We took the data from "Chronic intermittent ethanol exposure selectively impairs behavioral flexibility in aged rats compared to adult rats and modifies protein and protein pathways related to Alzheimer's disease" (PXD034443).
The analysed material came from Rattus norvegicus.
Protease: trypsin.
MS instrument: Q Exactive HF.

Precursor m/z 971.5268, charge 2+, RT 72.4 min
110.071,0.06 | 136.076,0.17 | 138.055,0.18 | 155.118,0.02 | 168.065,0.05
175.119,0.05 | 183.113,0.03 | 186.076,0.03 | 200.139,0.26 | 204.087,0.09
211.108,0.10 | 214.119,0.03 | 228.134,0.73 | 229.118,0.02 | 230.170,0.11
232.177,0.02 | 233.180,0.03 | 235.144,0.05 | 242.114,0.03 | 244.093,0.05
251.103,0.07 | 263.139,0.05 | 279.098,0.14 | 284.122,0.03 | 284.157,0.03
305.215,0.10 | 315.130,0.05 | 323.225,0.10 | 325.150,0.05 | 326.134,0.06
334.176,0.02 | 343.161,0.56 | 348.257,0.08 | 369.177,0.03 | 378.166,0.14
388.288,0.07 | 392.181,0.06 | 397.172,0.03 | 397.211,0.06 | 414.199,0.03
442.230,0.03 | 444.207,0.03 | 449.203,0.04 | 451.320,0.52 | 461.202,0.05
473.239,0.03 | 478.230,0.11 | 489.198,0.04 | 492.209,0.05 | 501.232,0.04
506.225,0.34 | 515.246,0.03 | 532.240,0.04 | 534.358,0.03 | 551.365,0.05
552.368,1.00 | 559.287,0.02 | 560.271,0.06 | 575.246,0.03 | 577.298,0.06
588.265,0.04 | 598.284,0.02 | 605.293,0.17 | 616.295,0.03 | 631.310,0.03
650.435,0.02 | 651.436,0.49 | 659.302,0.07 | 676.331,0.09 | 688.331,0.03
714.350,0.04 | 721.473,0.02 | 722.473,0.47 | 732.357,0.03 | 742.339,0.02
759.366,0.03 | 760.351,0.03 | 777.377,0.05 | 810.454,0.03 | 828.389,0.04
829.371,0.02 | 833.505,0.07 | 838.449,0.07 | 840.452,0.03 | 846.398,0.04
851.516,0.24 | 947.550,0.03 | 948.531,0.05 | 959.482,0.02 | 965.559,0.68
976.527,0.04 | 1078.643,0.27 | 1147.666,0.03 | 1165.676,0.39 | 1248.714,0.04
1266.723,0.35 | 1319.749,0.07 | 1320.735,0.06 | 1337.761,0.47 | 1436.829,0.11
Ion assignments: {"552.37": "y2", "228.13": "b2", "965.56": "y6", "343.16": "b3", "451.32": "y1", "651.44": "y3", "1337.76": "y10", "722.47": "y4", "1165.68": "y8", "1266.72": "y9", "506.23": "b4", "1078.64": "y7", "200.14": "a2", "851.52": "y5", "136.08": "Y immonium", "605.29": "b5", "378.17": "DYV internal", "279.10": "DY internal", "478.23": "a4", "1436.83": "y11", "305.22": "tag ion", "211.11": "b2-NH3", "676.33": "b6", "251.10": "DY-CO internal", "659.30": "b6-NH3", "1319.75": "y10-H2O", "833.51": "y5-H2O", "577.30": "a5", "326.13": "b3-NH3", "392.18": "LDY internal", "1320.74": "y10-NH3", "948.53": "y6-NH3", "263.14": "YV internal", "325.15": "b3-H2O", "315.13": "NEA internal", "777.38": "b7", "235.14": "YV-CO internal", "244.09": "NE internal", "449.20": "DYVA internal", "588.27": "b5-NH3", "489.20": "b4-NH3", "1248.71": "y9-H2O", "846.40": "b8-H2O", "414.20": "NEAV internal", "1147.67": "y8-H2O", "444.21": "SINE internal", "947.55": "y6-H2O", "759.37": "b7-H2O", "534.36": "y2-H2O", "760.35": "b7-NH3", "334.18": "YVA internal", "959.48": "b9-H2O", "229.12": "LD internal"}
Candidate: NLDYVATSINEAVTK(tmtpro) (0.99)
Theoretical neutral mass: 1941.0380 Da
Matched intensity: 82%
Bond coverage: 13 of 14
Protein's organism: Rattus norvegicus
Neutral mass: 1941.039 Da
Order taken from the database: N1-L2